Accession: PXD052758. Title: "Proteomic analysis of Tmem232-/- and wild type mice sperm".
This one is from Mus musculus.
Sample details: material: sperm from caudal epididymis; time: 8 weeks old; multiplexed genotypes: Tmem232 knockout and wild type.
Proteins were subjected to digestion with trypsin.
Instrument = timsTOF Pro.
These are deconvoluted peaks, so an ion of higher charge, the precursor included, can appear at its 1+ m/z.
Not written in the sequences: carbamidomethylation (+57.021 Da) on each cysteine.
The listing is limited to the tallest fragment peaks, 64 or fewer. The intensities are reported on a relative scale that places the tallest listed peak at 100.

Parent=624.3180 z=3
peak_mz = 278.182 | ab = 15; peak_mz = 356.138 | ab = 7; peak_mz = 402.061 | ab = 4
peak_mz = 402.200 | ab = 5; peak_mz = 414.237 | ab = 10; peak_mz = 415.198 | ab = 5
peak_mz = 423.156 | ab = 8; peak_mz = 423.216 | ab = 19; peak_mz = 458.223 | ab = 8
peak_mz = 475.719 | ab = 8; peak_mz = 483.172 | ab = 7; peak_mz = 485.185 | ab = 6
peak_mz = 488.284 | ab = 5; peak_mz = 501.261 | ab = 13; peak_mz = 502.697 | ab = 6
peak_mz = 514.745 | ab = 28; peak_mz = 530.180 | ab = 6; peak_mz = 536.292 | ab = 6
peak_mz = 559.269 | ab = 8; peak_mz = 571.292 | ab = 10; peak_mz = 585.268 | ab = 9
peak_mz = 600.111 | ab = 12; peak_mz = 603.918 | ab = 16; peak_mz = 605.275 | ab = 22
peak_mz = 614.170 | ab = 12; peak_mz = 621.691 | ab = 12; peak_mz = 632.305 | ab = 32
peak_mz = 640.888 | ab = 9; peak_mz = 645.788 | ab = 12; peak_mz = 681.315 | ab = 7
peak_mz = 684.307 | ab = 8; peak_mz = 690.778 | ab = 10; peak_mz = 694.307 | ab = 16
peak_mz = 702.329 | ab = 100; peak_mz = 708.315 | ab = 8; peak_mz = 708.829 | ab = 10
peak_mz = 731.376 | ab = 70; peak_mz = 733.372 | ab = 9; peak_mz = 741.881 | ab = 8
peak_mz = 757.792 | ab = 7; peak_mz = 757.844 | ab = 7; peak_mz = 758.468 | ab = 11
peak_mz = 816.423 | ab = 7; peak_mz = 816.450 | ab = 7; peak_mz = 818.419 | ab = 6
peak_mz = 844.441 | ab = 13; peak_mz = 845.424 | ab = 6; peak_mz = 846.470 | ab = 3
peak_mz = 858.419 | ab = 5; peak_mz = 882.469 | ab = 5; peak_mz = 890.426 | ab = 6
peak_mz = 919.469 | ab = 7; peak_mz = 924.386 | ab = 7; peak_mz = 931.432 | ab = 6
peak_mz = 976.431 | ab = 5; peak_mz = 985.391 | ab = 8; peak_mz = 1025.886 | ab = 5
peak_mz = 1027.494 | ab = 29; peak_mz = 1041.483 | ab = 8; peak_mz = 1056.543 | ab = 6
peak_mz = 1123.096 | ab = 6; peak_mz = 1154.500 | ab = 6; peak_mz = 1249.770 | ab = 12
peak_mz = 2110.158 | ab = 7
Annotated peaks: 702.329 -> y6, 731.376 -> b7, 632.305 -> b6, 1027.494 -> y9, 605.275 -> y5, 501.261 -> b5, 684.307 -> y6-H2O, 458.223 -> y4-H2O, 485.185 -> int PEEE, 1056.543 -> b10, 402.200 -> b4
Proposed sequence: KGESVMVLPDLPEEEAK 99%
Modifications: none
Chemical formula: C81H135N19O29S
Calculated mass: 1869.9394 Da
Mass error: -3.8 ppm
Matched intensity: 39%
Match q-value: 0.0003
From protein: Peroxiredoxin-6 (Prdx6b, Q8BG37)
Residues: 183-199
Taxon: Mus musculus